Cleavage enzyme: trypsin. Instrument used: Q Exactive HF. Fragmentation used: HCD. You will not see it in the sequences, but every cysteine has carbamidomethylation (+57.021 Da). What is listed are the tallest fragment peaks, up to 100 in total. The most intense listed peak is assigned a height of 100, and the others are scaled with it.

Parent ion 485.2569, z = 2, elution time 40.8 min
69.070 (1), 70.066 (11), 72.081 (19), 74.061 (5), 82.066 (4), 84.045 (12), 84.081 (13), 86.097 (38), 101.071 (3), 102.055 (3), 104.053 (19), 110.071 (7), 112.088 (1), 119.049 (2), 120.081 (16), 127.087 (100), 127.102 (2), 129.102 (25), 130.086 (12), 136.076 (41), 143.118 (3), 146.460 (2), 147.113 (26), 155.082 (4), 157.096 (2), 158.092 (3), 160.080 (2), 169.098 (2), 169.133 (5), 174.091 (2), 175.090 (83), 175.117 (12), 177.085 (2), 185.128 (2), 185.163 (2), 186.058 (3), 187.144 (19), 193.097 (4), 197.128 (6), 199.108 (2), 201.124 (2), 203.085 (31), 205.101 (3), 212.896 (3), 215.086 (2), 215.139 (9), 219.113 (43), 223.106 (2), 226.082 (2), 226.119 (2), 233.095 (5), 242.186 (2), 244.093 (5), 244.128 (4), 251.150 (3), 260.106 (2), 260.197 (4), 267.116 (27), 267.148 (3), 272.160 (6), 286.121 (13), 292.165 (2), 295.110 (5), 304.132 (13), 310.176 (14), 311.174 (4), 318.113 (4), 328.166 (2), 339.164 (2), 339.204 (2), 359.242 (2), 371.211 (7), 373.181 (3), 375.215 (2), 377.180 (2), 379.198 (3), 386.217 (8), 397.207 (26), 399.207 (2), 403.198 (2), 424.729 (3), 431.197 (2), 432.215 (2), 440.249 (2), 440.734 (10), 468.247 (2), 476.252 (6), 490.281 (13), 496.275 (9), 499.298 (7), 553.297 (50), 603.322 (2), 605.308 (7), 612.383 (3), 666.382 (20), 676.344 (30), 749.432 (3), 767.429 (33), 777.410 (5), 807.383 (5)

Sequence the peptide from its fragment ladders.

The neutral mass calculated from the precursor m/z 485.2569 and charge 2+ is 968.499 Da.

With water plus a proton (19.018) as the starting point, the y ladder from the C-terminus reads:
y1 147.113: +128.095 = K
y2 310.176: +163.063 = Y
y3 397.207: +87.031 = S
y4 496.275: +99.068 = V
y5 553.297: +57.022 = G
y6 666.382: +113.085 = L/I
y7 767.429: +101.047 = T
MH+ - last y ion: 202.08 = possibly A + M, or D + S, or T + T (order not shown)

b-ion ladder, read starting at the N-terminus, from a single proton (1.007):
b2 203.085: +202.078 = possibly A + M, or D + S, or T + T (order not shown)
b3 304.132: +101.047 = T

Result: <202.078>TLGVSYK, incomplete where a mass is shown. L stands for leucine or isoleucine, which have the same mass.

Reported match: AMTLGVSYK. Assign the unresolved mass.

Gap 202.078 -> AM (202.078)
Total: 968.500 Da calculated, 968.499 Da from the precursor.

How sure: almost certain, 99%
Peak identities:
- 147.113: y1
- 310.176: y2
- 397.207: y3
- 496.275: y4
- 553.297: y5
- 666.382: y6
- 767.429: y7
- 203.085: b2
- 304.132: b3
- 129.102: y1-H2O
- 130.086: y1-NH3
- 292.165: y2-H2O
- 379.198: y3-H2O
- 375.215: y7-H2O^2+
- 440.734: y8-H2O^2+
- 286.121: b3-H2O
- 399.207: b4-H2O
- 175.090: a2
- 476.252: prec-H2O^2+
- 157.096: int GV
- 187.144: int TL-CO
- 197.128: int TL-H2O
- 205.101: int MT-CO
- 215.086: int MT-H2O
- 215.139: int TL
- 226.119: int GVS-H2O
- 233.095: int MT
- 244.128: int GVS
- 272.160: int TLG
- 403.198: int MTLG
- 72.081: Imm-V
- 74.061: Imm-T
- 84.081: Imm-K-NH3
- 86.097: Imm-L/I
- 104.053: Imm-M
- 136.076: Imm-Y